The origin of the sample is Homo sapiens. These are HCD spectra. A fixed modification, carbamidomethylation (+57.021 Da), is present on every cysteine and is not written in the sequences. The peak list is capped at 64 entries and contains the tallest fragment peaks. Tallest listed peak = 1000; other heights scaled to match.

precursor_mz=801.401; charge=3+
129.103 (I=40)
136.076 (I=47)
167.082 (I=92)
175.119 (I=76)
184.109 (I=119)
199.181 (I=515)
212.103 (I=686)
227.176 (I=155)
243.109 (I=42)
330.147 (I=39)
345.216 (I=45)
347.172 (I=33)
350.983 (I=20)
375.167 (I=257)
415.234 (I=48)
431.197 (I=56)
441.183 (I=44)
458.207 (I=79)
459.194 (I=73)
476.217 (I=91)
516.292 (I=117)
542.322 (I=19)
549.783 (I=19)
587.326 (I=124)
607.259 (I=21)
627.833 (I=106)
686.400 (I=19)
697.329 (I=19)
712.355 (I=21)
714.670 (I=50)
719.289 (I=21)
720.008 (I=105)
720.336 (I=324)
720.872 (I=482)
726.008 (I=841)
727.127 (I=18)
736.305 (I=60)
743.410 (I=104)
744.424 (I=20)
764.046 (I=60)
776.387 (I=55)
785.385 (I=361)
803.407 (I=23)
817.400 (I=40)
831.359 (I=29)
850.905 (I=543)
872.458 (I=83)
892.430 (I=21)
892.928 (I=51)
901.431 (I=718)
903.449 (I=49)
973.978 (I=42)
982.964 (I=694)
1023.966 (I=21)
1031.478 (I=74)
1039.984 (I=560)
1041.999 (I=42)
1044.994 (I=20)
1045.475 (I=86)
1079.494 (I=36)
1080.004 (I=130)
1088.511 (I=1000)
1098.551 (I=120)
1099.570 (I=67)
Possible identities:
* LLPNYTMEGERPEEGVAGGLNR: 99%
Modified residues: none | Chemical formula: C102H164N30O35S | Monoisotopic mass: 2401.1696 Da | Share of listed intensity explained: 83% | Backbone bonds with an ion: 15 of 21 | Source protein: Ribosome quality control complex subunit TCF25 (TCF25, Q9BQ70) | Species: Homo sapiens | Precursor neutral mass: 2401.181 Da
Matched peaks:
- 136.076: imm Y
- 175.119: y1+
- 184.109: internal PN-CO
- 199.181: a2+
- 212.103: internal PN
- 227.176: b2+
- 375.167: internal PNY
- 476.217: internal PNYT
- 516.292: y5+
- 549.783: y11++
- 587.326: y6+
- 607.259: internal PNYTM
- 627.833: y12++
- 686.400: y7+
- 712.355: y14-NH3++
- 720.872: y14++
- 726.008: y20+++
- 743.410: y8+
- 776.387: y15-H2O++
- 785.385: y15++
- 850.905: y16++
- 872.458: y9+
- 892.430: y17-H2O++
- 892.928: y17-NH3++
- 901.431: y17++
- 982.964: y18++
- 1031.478: y19-NH3++
- 1039.984: y19++
- 1079.494: y20-H2O++
- 1080.004: y20-NH3++
- 1088.511: y20++
- 1098.551: y11+